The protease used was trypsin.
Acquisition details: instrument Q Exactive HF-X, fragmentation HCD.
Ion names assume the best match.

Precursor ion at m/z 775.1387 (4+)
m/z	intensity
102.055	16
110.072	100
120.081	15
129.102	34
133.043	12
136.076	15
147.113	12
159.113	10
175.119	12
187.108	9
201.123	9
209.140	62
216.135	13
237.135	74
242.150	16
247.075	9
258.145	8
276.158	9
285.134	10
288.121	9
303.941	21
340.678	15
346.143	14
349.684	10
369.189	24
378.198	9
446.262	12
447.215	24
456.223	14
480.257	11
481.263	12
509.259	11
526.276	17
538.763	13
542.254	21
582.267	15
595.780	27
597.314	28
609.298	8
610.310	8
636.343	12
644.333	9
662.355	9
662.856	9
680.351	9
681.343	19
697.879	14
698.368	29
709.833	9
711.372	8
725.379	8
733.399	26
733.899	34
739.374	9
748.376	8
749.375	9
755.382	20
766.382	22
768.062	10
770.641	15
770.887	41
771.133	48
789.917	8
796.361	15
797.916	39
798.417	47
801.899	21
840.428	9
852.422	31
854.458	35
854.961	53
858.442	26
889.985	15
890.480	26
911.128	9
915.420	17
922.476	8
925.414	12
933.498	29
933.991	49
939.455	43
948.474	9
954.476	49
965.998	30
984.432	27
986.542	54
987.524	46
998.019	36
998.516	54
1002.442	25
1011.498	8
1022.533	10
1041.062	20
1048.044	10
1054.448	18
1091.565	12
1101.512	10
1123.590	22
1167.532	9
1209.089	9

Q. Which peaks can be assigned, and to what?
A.
m/z 175.119: y(1) +R
m/z 636.343: y(5)
m/z 852.422: y(7) +SE
m/z 939.455: y(8) +S
m/z 538.763: y(9)++ +H
m/z 595.780: y(10)++ +N
m/z 709.833: y(12)++ +LD
m/z 766.382: y(13)++ +L
m/z 801.899: y(14)++ +A
m/z 858.442: y(15)++ +L
m/z 922.476: y(16)++ +K
m/z 965.998: y(17)++ +S
m/z 644.333: y(17)+++
m/z 1022.533: y(18)++ +L
m/z 768.062: y(20)+++ +EE
m/z 1209.089: y(21)++ +D
m/z 237.135: b(2) +HV
m/z 582.267: b(5) +MDV
m/z 681.343: b(6) +V
m/z 796.361: b(7) +D
m/z 925.414: b(8) +E
m/z 1054.448: b(9) +E
m/z 1167.532: b(10) +L
m/z 748.376: b(13)++ +SKL
m/z 840.428: b(15)++ +AL
m/z 954.476: b(17)++ +LD
m/z 1011.498: b(18)++ +N
m/z 749.375: b(20)+++ +HS
m/z 739.374: b(13)-H2O++
m/z 209.140: a(2)
m/z 770.641: precursor-H2O++++
m/z 770.887: precursor-NH3++++
m/z 346.143: internal VMD
m/z 102.055: immonium E
m/z 110.072: immonium H
m/z 120.081: immonium F
m/z 771.133: precursor-NH3++++ 13C

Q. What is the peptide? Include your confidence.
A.
1. HVMDVVDEELSKLALLDNHSSEFNVTR 99%

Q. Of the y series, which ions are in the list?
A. y1, y5, y7, y8, y9, y10, y12, y13, y14, y15, y16, y17, y18, y20 and y21.

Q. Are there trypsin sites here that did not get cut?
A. Missed after K12; count 1.